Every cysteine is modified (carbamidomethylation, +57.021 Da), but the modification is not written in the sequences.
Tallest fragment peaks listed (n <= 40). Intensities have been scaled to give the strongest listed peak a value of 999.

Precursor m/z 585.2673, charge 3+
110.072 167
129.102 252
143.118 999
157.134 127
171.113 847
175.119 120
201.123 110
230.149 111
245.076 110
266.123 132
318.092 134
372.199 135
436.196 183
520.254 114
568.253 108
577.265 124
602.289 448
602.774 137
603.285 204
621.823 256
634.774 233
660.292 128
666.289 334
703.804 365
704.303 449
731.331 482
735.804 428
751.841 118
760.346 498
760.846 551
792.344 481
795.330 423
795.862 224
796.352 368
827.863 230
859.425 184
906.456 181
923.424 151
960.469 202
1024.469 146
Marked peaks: 175.119 [y1], 436.196 [y3], 666.289 [y5], 795.330 [y6], 923.424 [y7], 1024.469 [y8], 577.265 [y9^2+], 634.774 [y10^2+], 735.804 [y12^2+], 792.344 [y13^2+], 827.863 [y14^2+], 171.113 [b2], 372.199 [y3-CH4SO], 602.289 [y5-CH4SO], 731.331 [y6-CH4SO], 859.425 [y7-CH4SO], 960.469 [y8-CH4SO], 568.253 [y9-H2O^2+], 602.774 [y10-CH4SO^2+], 703.804 [y12-CH4SO^2+], 760.346 [y13-CH4SO^2+], 795.862 [y14-CH4SO^2+], 143.118 [a2], 201.123 [LS internal], 230.149 [TK internal], 245.076 [DE internal], 318.092 [SDD internal], 704.303 [y12-CH4SO^2+ isotope], 760.846 [y13-CH4SO^2+ isotope]
Best hit: VALSDDETKETENM(+15.99)R [confident, 99%]
Mass error: -2.0 ppm
Bond coverage: 11 of 14
From protein: DNA polymerase delta subunit 3 (POLD3, Q15054)
Residues: 304-318
Species: Homo sapiens
Measured neutral mass: 1752.780 Da
Stretches of unproven order: S4-D5, T11-E12, N13-M14

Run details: Organism(s): Homo sapiens. Protein cleavage by trypsin. The peptide ions were fragmented by HCD.